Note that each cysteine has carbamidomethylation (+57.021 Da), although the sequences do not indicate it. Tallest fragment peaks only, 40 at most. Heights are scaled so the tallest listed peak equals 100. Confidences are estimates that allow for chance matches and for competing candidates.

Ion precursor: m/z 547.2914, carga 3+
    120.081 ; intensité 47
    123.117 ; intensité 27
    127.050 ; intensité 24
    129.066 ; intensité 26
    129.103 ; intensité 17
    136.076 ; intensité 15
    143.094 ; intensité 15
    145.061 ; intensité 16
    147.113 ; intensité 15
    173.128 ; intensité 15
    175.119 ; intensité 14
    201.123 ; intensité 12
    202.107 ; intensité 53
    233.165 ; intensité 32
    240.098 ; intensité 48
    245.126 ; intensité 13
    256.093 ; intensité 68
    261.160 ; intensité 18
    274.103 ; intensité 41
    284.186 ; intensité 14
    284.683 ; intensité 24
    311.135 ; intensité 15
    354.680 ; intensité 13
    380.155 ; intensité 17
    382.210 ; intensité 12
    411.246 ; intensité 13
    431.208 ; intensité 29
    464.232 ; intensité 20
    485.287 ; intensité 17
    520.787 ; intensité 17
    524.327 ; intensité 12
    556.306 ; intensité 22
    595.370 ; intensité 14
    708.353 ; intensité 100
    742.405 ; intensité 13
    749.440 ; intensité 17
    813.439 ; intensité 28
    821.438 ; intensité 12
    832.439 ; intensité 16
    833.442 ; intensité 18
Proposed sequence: EQASIAGAVAM(ox)ALHVR
Reliability: very strong, 99%
Mods: oxidation on M11
Chemical formula: C69H118N22O22S
Calculated monoisotopic mass: 1638.8512 Da
Precursor error: +0.7 ppm
From protein: fructose-bisphosphate aldolase (Esi_0138_0072, D7FJY2)
Protein positions: 35-50
Neutral mass: 1638.852 Da
Order taken from the database: E1-I5, G7-V9, H14-V15
Assignments:
    120.081 ; intensité 47 [?]
    123.117 ; intensité 27 [?]
    127.050 ; intensité 24 [?]
    129.066 ; intensité 26 [?]
    129.103 ; intensité 17 [?]
    136.076 ; intensité 15 [?]
    143.094 ; intensité 15 [?]
    145.061 ; intensité 16 [?]
    147.113 ; intensité 15 [?]
    173.128 ; intensité 15 [?]
    175.119 ; intensité 14 [y1]
    201.123 ; intensité 12 [?]
    202.107 ; intensité 53 [?]
    233.165 ; intensité 32 [?]
    240.098 ; intensité 48 [b2-H2O]
    245.126 ; intensité 13 [?]
    256.093 ; intensité 68 [?]
    261.160 ; intensité 18 [?]
    274.103 ; intensité 41 [?]
    284.186 ; intensité 14 [?]
    284.683 ; intensité 24 [?]
    311.135 ; intensité 15 [b3-H2O]
    354.680 ; intensité 13 [?]
    380.155 ; intensité 17 [?]
    382.210 ; intensité 12 [?]
    411.246 ; intensité 13 [y3]
    431.208 ; intensité 29 [?]
    464.232 ; intensité 20 [?]
    485.287 ; intensité 17 [?]
    520.787 ; intensité 17 [y10^2]
    524.327 ; intensité 12 [y4]
    556.306 ; intensité 22 [y11^2]
    595.370 ; intensité 14 [y5]
    708.353 ; intensité 100 [?]
    742.405 ; intensité 13 [y6]
    749.440 ; intensité 17 [y7-CH4SO]
    813.439 ; intensité 28 [y7]
    821.438 ; intensité 12 [?]
    832.439 ; intensité 16 [?]
    833.442 ; intensité 18 [?]

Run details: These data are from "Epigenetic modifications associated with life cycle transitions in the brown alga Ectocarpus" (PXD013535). The analysed material came from Ectocarpus siliculosus. Sample conditions: strain: Ec32; material: histones from isolated nuclei; extract: acid-extracted histones, SDS-PAGE gel band, protease digest. The proteins had been digested by trypsin. Fragmentation by HCD; spectra measured on Q Exactive HF-X.